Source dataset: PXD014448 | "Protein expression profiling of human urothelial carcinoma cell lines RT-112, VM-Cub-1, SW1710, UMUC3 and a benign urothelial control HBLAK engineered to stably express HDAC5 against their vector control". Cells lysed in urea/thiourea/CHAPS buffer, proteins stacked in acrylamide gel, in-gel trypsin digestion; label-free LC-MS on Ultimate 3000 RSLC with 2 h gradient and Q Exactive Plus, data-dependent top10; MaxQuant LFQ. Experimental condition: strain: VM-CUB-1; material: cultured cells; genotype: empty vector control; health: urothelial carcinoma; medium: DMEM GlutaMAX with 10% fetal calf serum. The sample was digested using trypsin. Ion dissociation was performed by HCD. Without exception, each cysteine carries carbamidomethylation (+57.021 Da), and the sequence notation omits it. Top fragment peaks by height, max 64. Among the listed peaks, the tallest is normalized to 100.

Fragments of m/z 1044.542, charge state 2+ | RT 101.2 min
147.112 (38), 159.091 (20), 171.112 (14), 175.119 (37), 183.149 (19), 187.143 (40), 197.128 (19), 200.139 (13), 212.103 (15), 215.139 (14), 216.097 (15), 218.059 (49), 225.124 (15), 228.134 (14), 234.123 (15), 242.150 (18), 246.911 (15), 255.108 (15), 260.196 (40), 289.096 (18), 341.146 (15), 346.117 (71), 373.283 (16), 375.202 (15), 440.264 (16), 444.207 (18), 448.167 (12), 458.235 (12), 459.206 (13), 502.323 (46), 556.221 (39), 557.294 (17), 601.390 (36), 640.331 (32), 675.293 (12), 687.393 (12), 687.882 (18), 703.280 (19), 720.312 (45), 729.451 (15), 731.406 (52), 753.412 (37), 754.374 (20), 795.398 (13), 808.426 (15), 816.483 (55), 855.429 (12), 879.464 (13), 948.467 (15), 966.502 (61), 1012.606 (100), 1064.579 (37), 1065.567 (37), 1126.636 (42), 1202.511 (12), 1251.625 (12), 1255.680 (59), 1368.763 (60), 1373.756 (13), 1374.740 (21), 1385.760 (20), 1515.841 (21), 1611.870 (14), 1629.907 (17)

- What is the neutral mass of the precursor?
  Neutral mass: 2087.069 Da; formula: (m/z − 1.00728) × 2.

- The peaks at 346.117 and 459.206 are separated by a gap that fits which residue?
  Taking the difference yields 113.089, in agreement with leucine or isoleucine (L/I), residue mass 113.084.

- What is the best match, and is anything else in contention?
  GCQLNFIENPVSQVEILK [0.99]

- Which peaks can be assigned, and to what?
  147.11 (y1+), 197.13 (internal PV), 200.14 (internal LN-CO), 212.10 (internal NP), 216.10 (internal SQ), 218.06 (b2+), 228.13 (internal LN), 242.15 (internal QL), 260.20 (y2+), 289.10 (internal CQ), 341.15 (internal ENP), 346.12 (b3+), 373.28 (y3+), 375.20 (internal LNF), 444.21 (internal SQVE), 459.21 (b4+), 502.32 (y4+), 556.22 (b5-NH3+), 601.39 (y5+), 640.33 (internal PVSQVE), 703.28 (b6-NH3+), 720.31 (b6+), 729.45 (y6+), 816.48 (y7+), 1012.61 (y9+), 1126.64 (y10+), 1255.68 (y11+), 1368.76 (y12+), 1515.84 (y13+), 1611.87 (y14-H2O+)

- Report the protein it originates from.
  Integrin beta-6 (ITGB6, P18564), residues 69 to 86.

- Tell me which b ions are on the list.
  b2, b3, b4 and b6.

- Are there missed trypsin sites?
  Missed cleavages: none.